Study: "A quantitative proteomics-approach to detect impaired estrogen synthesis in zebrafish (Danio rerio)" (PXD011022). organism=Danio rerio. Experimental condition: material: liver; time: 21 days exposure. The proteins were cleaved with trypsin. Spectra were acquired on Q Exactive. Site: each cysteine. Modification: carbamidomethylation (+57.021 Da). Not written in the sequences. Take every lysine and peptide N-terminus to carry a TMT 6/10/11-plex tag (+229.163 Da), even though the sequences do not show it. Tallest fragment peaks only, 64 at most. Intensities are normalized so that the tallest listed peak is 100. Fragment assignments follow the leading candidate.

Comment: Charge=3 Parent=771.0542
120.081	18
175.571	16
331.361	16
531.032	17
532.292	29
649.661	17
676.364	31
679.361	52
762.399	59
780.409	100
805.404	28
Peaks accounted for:
y6 676.364
y7 805.404
b3 532.292
b4 679.361
b5 780.409
b5-H2O 762.399
imm(F) 120.081
Sequence: TNSFTIGQEADIETLTGER
Estimated confidence: 90%
PTMs: only the fixed ones
Calculated monoisotopic mass: 2310.1542 Da
Share of listed intensity explained: 83%
Bond coverage: 5 of 18
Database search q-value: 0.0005
Taxon: Danio rerio
Neutral mass: 2310.141 Da
Peptide ends: one end was not made by the enzyme
Residues whose order the peaks leave open: T1-S3, I6-I12, T14-R19